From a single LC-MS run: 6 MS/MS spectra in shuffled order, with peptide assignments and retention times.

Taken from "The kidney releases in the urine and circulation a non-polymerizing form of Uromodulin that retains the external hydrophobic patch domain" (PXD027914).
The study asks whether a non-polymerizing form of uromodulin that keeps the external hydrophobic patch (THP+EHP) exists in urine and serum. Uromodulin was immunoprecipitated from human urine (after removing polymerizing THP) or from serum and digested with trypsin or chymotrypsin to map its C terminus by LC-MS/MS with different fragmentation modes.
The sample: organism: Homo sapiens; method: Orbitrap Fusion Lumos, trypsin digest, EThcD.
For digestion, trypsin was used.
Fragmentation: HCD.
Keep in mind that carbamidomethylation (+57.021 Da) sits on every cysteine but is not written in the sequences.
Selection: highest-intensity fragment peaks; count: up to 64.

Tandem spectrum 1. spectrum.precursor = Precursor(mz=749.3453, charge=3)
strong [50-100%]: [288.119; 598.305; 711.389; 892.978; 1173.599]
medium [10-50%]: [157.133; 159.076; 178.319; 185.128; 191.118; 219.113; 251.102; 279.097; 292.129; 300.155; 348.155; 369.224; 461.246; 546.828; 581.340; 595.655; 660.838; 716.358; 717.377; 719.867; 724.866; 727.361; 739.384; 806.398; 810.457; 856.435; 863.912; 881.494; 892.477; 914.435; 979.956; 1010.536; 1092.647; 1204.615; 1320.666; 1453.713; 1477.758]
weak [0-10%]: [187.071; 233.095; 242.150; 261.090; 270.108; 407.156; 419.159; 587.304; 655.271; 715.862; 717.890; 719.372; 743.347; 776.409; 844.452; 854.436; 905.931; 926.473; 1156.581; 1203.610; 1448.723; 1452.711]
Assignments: y4 = 461.246; y5 +H = 598.305; y6 +I = 711.389; y7 +V = 810.457; y8 +A = 881.494; y9 +E = 1010.536; y10 +Y = 1173.599; y10++ = 587.304; y11 +F = 1320.666; y11++ = 660.838; y12 +Q = 1448.723; y12++ = 724.866; y13++ +Y = 806.398; y14++ +D = 863.912; y15++ +T = 914.435; y16++ +M = 979.956; b2 +TG = 159.076; b3 +E = 288.119; b4 +M = 419.159; y10-NH3 = 1156.581; y12-H2O++ = 715.862; y12-NH3++ = 716.358; b3-H2O = 270.108; int(GE) = 187.071; int(MT) = 233.095; int(DY-CO) = 251.102; int(EM) = 261.090; int(DY) = 279.097; int(YQ) = 292.129; int(DYQ) = 407.156
Peptide: TGEMTDYQFYEAVIHSQAR
Confidence: 0.99
Apparently also in the isolation window: LADYVVDIGPGAGVHGGHIVAEGTPAEVMAHPDSLTGK (5+), giving b2 = 185.128; b3 = 300.155; y7 = 717.377; y8 = 854.436; y14 = 1452.711
Elution time: 106.6 minutes

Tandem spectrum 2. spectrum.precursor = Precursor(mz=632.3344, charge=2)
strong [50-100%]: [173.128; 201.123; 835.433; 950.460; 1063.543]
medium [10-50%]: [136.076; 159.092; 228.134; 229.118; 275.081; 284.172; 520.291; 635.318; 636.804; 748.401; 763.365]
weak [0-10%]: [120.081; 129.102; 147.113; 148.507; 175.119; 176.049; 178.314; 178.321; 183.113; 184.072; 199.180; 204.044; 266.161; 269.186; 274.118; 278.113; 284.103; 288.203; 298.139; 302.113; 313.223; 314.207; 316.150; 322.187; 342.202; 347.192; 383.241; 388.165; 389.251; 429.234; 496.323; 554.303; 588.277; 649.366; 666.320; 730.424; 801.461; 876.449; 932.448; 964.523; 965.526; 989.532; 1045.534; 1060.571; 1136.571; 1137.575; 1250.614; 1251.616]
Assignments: y1 +R = 175.119; y2 +L = 288.203; y3 +T = 389.251; y4 +M = 520.291; y5 +D = 635.318; y6 +L = 748.401; y7 +S = 835.433; y8 +D = 950.460; y9 +L = 1063.543; b2 +SL = 201.123; b3 +L = 314.207; b4 +D = 429.234; y8-H2O = 932.448; y9-H2O = 1045.534; b2-H2O = 183.113; a2 = 173.128; int(LD) = 229.118; int(LDS-H2O) = 298.139; int(LDS) = 316.150; int(LLD) = 342.202
Peptide: SLLDSLDMTLR
Confidence: 0.99
Elution time: 129.2 minutes

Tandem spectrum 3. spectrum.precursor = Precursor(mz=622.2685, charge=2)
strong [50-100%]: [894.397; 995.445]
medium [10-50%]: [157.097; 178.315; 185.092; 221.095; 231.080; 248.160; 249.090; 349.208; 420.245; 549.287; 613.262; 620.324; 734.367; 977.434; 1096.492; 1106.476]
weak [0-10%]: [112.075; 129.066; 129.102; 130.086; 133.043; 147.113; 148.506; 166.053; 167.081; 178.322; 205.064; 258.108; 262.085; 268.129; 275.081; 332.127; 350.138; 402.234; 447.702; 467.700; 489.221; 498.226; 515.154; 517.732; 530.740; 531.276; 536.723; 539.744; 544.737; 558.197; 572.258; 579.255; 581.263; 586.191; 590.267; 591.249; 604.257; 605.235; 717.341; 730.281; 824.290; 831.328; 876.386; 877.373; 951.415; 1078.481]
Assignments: y1 +K = 147.113; y2 +T = 248.160; y3 +T = 349.208; y4 +A = 420.245; y5 +E = 549.287; y6 +A = 620.324; y7 +N = 734.367; y8 +C = 894.397; y8++ = 447.702; y9 +T = 995.445; y9++ = 498.226; y10 +T = 1096.492; b2 +M[+15.9949]T = 249.090; b3 +T = 350.138; b7 = 824.290; y1-H2O = 129.102; y1-NH3 = 130.086; y4-H2O = 402.234; y5-H2O = 531.276; y7-NH3 = 717.341; y8-H2O = 876.386; y8-NH3 = 877.373; y9-H2O = 977.434; y9-H2O++ = 489.221; y10-H2O = 1078.481; y10-H2O++ = 539.744; b2-CH4SO = 185.092; b2-H2O = 231.080; b3-H2O = 332.127; b8-CH4SO = 831.328; a2 = 221.095; p-CH4SO++ = 590.267; p-H2O++ = 613.262; int(TC) = 262.085; int(CN) = 275.081; Imm-C(cam) = 133.043
Peptide: M[+15.9949]TTCNAEATTK
Confidence: 0.99
Elution time: 4.6 minutes

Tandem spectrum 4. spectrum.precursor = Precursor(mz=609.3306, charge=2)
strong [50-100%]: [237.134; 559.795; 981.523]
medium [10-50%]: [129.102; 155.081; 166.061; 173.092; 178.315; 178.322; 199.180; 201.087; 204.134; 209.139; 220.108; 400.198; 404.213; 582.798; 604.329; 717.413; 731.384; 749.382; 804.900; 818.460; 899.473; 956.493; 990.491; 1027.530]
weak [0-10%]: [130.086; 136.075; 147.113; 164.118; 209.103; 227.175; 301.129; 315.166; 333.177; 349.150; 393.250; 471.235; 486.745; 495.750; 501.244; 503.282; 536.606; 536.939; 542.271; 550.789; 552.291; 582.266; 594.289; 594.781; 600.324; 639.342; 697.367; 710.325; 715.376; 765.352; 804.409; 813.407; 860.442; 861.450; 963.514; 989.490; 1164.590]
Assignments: y1 +K = 147.113; y2 +G = 204.134; y3 +E = 333.177; y4 +A = 404.213; y5 +V = 503.282; y6 +T = 604.329; y7 +L = 717.413; y8 +T = 818.460; y9 +Y = 981.523; y10++ +H = 559.795; b2 +VH = 237.134; b3 +Y = 400.198; b4 +T = 501.244; b6 +LT = 715.376; y1-H2O = 129.102; y1-NH3 = 130.086; y3-H2O = 315.166; y9-H2O = 963.514; y10-H2O++ = 550.789; b6-H2O = 697.367; a2 = 209.139; p-H2O++ = 600.324; int(AE-CO) = 173.092; int(AE) = 201.087; int(HY) = 301.129; Imm-Y = 136.075
Peptide: VHYTLTVAEGK
Confidence: 0.99
Elution time: 32.8 minutes

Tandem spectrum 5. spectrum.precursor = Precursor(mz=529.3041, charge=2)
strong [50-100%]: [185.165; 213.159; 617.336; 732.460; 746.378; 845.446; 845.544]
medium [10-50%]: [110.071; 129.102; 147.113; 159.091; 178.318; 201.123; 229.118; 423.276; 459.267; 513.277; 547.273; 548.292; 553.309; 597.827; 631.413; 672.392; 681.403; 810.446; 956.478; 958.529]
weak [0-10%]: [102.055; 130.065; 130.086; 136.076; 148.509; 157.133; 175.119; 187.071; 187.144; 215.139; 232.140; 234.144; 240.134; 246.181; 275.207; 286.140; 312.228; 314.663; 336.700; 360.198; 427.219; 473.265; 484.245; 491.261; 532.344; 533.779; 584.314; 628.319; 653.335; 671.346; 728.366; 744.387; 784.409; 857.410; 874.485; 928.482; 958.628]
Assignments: y1 +R = 175.119; y2 +G = 232.140; y3 +Q = 360.198; y4 +V = 459.267; y6 +SA = 617.336; y7 +E = 746.378; y8 +V = 845.446; y9 +L = 958.529; b2 +VL = 213.159; b3 +V = 312.228; y5-NH3 = 513.277; y7-H2O = 728.366; a2 = 185.165; int(VE-CO) = 201.123; int(VE) = 229.118; Imm-E = 102.055
Peptide: VLVESAVQGR
Confidence: 0.99
Apparently also in the isolation window: VLITVSAVKK (2+), giving y1 = 147.113; y2 = 275.207; y5 = 532.344; y6 = 631.413; y7 = 732.460; y8 = 845.544; y9 = 958.628
Elution time: 34.4 minutes

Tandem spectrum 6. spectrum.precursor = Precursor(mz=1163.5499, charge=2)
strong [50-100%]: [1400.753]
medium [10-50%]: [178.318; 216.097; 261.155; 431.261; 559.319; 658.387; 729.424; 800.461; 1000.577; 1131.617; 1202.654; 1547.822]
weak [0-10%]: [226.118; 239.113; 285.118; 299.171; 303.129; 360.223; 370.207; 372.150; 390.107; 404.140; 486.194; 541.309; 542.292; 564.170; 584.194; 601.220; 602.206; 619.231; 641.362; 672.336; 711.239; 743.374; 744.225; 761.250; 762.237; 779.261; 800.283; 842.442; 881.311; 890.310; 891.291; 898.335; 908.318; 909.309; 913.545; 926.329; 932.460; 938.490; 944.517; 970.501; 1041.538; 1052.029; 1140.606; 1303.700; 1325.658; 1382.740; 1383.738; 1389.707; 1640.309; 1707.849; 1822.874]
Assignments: y2 +NK = 261.155; y3 +V = 360.223; y4 +A = 431.261; y5 +Q = 559.319; y6 +V = 658.387; y7 +A = 729.424; y8 +A = 800.461; y9 +I = 913.545; y10 +S = 1000.577; y11 +M = 1131.617; y12 +A = 1202.654; y13 +T = 1303.700; y14 +P = 1400.753; y15 +F = 1547.822; y16 +C = 1707.849; y17 +D = 1822.874; b2 +SQ = 216.097; b3 +S = 303.129; b6 +SND = 619.231; b7 +C = 779.261; b8 +F = 926.329; y5-NH3 = 542.292; y6-NH3 = 641.362; y14-H2O = 1382.740; y14-NH3 = 1383.738; b3-H2O = 285.118; b4-H2O = 372.150; b5-H2O = 486.194; b6-H2O = 601.220; b6-NH3 = 602.206; b7-H2O = 761.250; b7-NH3 = 762.237; b8-H2O = 908.318; b8-NH3 = 909.309; a8 = 898.335; int(AVQ) = 299.171; int(AAVQ) = 370.207; int(NDC) = 390.107; int(SSND) = 404.140
Peptide: SQSSNDCFPTAMSIAAVQAVNK
Confidence: 0.99
Elution time: 108.6 minutes